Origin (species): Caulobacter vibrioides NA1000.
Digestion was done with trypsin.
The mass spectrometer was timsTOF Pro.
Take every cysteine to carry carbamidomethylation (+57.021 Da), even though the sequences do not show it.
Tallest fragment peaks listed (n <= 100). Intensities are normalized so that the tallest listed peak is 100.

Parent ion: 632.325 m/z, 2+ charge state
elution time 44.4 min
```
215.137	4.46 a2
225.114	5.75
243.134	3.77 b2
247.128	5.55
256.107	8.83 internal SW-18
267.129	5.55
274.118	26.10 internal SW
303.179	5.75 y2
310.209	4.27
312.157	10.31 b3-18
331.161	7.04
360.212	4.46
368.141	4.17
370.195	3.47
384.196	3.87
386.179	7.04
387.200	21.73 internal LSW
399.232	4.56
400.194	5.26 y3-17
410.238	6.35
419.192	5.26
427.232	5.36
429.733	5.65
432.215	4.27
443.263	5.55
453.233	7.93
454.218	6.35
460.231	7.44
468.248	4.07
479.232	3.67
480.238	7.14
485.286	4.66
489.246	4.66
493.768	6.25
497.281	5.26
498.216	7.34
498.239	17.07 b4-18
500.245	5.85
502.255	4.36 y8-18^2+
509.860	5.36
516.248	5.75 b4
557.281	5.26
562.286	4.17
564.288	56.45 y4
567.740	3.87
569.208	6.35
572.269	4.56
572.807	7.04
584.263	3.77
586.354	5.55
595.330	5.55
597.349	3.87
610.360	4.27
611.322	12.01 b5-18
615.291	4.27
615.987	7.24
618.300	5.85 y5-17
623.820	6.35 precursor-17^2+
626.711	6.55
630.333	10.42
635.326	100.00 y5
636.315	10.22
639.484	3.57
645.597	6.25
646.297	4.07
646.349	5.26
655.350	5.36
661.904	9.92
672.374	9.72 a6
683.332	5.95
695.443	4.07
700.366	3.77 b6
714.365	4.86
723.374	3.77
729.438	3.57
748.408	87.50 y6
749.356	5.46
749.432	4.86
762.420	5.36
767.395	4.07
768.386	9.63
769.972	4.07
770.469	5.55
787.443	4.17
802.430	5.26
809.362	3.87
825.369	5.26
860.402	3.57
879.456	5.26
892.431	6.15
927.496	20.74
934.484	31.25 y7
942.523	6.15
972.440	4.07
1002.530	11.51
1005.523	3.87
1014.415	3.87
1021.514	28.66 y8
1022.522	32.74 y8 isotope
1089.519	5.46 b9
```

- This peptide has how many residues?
  10 residues in total.

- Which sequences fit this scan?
  #1 ELSWLAFNQR (0.99)

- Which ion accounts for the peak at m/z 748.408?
  For m/z 748.408, the assignment is y6: the last 6 residues (LAFNQR), charge 1+.